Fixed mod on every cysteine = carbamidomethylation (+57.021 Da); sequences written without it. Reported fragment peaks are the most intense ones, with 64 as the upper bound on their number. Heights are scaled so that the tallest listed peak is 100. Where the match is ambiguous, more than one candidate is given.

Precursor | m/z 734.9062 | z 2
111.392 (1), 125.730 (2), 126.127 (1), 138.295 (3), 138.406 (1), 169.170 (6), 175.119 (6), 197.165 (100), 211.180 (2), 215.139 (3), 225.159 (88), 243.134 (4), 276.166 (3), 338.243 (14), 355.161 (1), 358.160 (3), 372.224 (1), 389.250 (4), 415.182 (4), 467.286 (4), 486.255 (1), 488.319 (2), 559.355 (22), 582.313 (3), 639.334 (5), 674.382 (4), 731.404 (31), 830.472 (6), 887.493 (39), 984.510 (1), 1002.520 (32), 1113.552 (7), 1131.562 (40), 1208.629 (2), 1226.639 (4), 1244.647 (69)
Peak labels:
m/z 175.119: y1+
m/z 276.166: y2+
m/z 389.250: y3+
m/z 488.319: y4+
m/z 559.355: y5+
m/z 674.382: y6+
m/z 731.404: y7+
m/z 830.472: y8+
m/z 887.493: y9+
m/z 1002.520: y10+
m/z 1131.562: y11+
m/z 1244.647: y12+
m/z 225.159: b2+
m/z 338.243: b3+
m/z 467.286: b4+
m/z 582.313: b5+
m/z 639.334: b6+
m/z 372.224: y3-NH3+
m/z 984.510: y10-H2O+
m/z 1113.552: y11-H2O+
m/z 1226.639: y12-H2O+
m/z 197.165: a2+
m/z 215.139: int. LT
m/z 243.134: int. IE
m/z 358.160: int. IED
m/z 415.182: int. IEDG
Ranking:
1) (+26)-VVIEDGVGDAVLTR 0.85
Modified residues: an acetaldehyde adduct on the N-terminus
Theoretical neutral mass: 1467.7933 Da
Matched intensity: 96%
Bonds covered: 12 of 13
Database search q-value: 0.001
Source protein: Complement C3 (C3, P01027)
Protein positions: 292-305
Order taken from the database: V1-V2

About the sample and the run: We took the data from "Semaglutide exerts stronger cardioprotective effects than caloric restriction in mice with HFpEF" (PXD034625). The biological source of the sample is Mus musculus. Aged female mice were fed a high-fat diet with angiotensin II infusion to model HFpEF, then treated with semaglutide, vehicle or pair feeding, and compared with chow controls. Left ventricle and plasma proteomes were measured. Sample conditions: material: blood plasma. The protease used was trypsin. Tandem mass spectra were obtained by HCD.